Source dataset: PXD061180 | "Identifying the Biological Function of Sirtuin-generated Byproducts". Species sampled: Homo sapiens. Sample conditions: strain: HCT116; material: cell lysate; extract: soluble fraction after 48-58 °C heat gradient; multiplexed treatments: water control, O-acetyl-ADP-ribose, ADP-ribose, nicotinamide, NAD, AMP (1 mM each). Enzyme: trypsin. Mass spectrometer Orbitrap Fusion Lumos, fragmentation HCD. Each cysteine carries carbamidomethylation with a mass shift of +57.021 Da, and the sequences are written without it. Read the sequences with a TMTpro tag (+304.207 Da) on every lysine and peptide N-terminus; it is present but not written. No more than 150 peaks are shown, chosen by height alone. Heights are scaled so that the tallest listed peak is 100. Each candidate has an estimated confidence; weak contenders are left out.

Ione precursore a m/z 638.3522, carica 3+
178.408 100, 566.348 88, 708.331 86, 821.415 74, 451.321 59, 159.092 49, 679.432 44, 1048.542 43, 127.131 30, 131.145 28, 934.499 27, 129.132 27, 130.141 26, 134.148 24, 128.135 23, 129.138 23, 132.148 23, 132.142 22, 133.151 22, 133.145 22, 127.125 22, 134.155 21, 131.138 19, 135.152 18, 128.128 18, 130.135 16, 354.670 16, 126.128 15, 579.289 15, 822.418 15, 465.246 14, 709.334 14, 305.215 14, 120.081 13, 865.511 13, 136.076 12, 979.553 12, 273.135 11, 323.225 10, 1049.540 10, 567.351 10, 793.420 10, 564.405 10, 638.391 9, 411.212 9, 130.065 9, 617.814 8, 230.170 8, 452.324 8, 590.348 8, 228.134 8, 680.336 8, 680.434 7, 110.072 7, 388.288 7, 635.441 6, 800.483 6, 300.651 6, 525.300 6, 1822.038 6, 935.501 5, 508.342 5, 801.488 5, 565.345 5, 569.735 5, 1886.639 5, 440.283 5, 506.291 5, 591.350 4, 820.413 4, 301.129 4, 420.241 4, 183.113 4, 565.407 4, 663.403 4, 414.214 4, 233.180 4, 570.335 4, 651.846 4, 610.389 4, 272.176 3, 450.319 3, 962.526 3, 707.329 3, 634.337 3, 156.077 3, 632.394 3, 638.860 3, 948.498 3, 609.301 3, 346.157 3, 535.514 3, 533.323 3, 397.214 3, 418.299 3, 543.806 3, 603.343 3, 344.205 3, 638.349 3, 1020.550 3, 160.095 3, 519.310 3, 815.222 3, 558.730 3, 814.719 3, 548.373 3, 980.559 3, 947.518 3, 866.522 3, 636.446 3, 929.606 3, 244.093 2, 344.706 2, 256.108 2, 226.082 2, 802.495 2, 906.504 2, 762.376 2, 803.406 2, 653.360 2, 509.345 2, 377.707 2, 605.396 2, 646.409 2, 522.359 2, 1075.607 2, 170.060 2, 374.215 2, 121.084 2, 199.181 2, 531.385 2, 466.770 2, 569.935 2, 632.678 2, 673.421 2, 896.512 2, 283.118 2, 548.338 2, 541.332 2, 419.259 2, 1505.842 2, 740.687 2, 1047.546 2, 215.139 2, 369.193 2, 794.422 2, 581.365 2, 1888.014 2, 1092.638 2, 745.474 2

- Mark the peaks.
  y1+ +K (451.321), y2+ +D (566.348), y3+ +L (679.432), y4+ +W (865.511), y5+ +N (979.553), y6+ +I (1092.638), b1+ +C (465.246), b2+ +N (579.289), b3+ +E (708.331), b4+ +I (821.415), b5+ +I (934.499), b6+ +N (1048.542), y2-H2O+ (548.338), y5-NH3+ (962.526), y6-NH3+ (1075.607), b4-H2O+ (803.406), a3+ (680.336), a4+ (793.420), a5+ (906.504), a6+ (1020.550), precursor-NH3+++ (632.678), precursor+++ (638.349), int NE-H2O (226.082), int IN (228.134), int NE (244.093), int NW-CO (273.135), int NW (301.129), int INW (414.214), immonium W (159.092), whole tag (305.215), reporter ion (126.128), reporter ion (127.125), reporter ion (127.131), reporter ion (128.128), reporter ion (128.135), reporter ion (129.132), reporter ion (129.138), reporter ion (130.135), reporter ion (130.141), reporter ion (131.138), reporter ion (131.145), reporter ion (132.142), reporter ion (132.148), reporter ion (133.145), reporter ion (133.151), reporter ion (134.148), reporter ion (134.155), reporter ion (135.152), immonium W M+1 (160.095), y1+ M+1 (452.324), y2+ M+1 (567.351), y3+ M+1 (680.434), b3+ M+1 (709.334), a4+ M+1 (794.422), b4+ M+1 (822.418), y4+ M+1 (866.522), b5+ M+1 (935.501), y5+ M+1 (980.559), b6+ M+1 (1049.540)

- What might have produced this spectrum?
  CNEIINWLDK (very high, 99%)

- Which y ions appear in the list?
  y1, y2, y3, y4, y5 and y6.

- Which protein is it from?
  Heat shock cognate 71 kDa protein (HSPA8, P11142), residues 574 to 583.